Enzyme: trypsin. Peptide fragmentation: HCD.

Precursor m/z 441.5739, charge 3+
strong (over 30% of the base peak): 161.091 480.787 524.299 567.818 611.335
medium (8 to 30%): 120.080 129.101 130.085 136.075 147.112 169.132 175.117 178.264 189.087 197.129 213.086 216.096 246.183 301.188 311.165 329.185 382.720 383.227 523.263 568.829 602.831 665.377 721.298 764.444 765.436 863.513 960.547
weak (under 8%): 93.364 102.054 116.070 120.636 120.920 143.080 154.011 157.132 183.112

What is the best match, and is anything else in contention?
TSSSPVVK[Methyl]SFNR (confidence 90%)

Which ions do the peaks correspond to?
120.080	immonium F
161.091	a2
169.132	int. PV-CO
175.117	y1
189.087	b2
197.129	int. PV
382.720	y6^2
383.227	int. SPVV
480.787	y8^2
523.263	y4
524.299	y9^2
567.818	y10^2
602.831	y11-NH3^2
611.335	y11^2
665.377	y5
764.444	y6
863.513	y7

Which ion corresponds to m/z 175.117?
It is y1 at m/z 175.117: the last residue (R), charge 1+.

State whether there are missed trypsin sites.
The peptide contains none.

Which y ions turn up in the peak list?
y1, y4, y5, y6, y7, y8, y9, y10 and y11.

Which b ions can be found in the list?
b2.